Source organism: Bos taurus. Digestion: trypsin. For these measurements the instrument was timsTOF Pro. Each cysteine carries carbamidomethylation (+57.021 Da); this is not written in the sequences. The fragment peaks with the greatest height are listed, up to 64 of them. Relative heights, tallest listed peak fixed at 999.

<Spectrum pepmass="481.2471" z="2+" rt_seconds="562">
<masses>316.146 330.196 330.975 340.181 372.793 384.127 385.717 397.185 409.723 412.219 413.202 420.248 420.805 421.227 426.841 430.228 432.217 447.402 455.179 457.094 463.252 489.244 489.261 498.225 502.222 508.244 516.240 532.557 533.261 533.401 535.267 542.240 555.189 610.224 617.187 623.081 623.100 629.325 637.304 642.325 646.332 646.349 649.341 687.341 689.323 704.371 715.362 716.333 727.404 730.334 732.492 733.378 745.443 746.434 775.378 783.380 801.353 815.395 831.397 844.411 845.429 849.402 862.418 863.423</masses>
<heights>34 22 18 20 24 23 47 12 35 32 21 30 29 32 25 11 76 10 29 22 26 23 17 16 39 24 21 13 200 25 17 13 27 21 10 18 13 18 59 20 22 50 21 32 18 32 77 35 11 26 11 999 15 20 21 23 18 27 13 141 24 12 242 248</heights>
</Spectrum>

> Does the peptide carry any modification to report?
No modification to report.

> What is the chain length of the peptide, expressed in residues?
8 residues.

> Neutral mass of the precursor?
Evaluating 2 × (m/z − 1.00728) gives 960.480 Da.

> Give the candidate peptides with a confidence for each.
VESLTQER
Reliability: secure, 99%

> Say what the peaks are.
316.15 b3 | 430.23 int SLTQ | 432.22 y3 | 516.24 y4-NH3 | 533.26 y4 | 629.33 y5-NH3 | 646.35 y5 | 715.36 y6-H2O | 733.38 y6 | 844.41 y7-H2O | 862.42 y7 | 863.42 y7+i

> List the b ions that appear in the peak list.
b3.

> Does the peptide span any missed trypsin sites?
Zero.